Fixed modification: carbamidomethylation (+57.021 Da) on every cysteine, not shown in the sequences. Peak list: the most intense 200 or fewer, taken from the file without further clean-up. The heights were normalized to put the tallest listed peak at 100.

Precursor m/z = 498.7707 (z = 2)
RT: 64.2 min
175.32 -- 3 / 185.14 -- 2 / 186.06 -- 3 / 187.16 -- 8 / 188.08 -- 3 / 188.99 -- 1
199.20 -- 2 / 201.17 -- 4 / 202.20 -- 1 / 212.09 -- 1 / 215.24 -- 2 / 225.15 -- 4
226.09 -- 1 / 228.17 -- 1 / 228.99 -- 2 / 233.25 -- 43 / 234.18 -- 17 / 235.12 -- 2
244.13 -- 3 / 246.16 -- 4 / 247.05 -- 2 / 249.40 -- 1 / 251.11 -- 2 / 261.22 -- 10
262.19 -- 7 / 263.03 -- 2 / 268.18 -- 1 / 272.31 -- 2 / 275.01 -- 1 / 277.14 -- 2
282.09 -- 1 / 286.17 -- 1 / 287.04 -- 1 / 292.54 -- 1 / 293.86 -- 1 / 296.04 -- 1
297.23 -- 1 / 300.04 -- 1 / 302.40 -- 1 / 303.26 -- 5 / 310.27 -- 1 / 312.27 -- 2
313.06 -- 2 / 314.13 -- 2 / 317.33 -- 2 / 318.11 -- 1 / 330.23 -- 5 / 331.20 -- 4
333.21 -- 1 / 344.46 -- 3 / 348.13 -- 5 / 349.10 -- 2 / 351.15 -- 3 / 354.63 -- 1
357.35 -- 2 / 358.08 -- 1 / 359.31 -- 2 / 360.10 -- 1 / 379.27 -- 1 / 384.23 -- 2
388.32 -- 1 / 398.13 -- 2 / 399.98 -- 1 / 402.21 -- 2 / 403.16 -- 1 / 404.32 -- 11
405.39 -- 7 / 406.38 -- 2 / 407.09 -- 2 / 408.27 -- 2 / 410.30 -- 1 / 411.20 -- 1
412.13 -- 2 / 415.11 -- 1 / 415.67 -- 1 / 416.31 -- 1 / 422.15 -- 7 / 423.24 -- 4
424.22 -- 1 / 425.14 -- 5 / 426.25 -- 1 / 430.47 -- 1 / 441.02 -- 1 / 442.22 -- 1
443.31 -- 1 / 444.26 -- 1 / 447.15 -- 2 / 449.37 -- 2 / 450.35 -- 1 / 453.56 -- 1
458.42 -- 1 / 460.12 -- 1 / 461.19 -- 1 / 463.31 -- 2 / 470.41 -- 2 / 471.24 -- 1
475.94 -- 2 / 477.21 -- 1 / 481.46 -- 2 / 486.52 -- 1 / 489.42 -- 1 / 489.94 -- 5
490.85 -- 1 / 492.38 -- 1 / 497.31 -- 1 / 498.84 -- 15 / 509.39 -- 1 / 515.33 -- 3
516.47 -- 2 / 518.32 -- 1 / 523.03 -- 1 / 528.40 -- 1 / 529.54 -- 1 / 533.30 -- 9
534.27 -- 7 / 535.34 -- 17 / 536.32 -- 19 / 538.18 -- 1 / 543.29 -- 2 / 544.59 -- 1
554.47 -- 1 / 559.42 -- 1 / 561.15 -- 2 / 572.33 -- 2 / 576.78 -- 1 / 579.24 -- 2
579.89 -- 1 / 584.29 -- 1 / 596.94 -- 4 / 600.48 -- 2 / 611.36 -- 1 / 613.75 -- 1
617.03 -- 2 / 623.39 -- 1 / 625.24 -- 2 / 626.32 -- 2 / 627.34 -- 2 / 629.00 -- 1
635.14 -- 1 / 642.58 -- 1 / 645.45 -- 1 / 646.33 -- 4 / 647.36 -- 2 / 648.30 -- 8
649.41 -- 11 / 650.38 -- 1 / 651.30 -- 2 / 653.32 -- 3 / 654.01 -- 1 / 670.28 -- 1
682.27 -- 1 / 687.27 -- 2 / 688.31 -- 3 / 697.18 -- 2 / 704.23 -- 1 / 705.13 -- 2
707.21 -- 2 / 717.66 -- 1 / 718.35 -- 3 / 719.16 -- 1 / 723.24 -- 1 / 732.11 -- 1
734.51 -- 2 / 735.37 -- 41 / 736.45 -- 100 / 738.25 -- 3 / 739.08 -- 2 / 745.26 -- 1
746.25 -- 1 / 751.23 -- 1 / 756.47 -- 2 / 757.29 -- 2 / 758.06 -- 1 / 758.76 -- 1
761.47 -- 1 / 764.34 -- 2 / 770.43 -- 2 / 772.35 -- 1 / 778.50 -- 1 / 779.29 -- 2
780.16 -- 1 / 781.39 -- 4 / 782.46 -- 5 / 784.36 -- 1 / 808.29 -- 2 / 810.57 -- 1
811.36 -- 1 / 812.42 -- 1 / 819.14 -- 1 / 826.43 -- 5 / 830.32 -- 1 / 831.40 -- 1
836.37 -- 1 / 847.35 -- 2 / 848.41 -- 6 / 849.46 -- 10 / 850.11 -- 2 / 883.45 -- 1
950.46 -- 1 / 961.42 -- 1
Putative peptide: FLSILCSR as its M+1 isotope (confidence 0.80) / FISLSTSGGK (confidence 0.05)
The evidence is split between these peptides.
Assignments under the best match: 233.25: a2; 261.22: b2; 330.23: b3-H2O; 348.13: b3; 422.15: y3; 535.34: y4; 648.30: y5; 718.35: y6-NH3; 719.16: y6-NH3 isotope; 735.37: y6; 848.41: y7

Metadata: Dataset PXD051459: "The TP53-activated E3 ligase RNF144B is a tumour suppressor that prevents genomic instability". The biological material was derived from Mus musculus. Experimental condition: material: oncogene-expressing (E1A, HRas G12V) mouse embryonic fibroblasts; genotype: Rnf144b knockdown (shRNA); medium: DMEM with 10% FBS. Proteins were subjected to digestion with trypsin. Mass spectrometer: Orbitrap Eclipse. Fragmentation method: HCD. The fragment scans are low resolution (about ±0.5 m/z).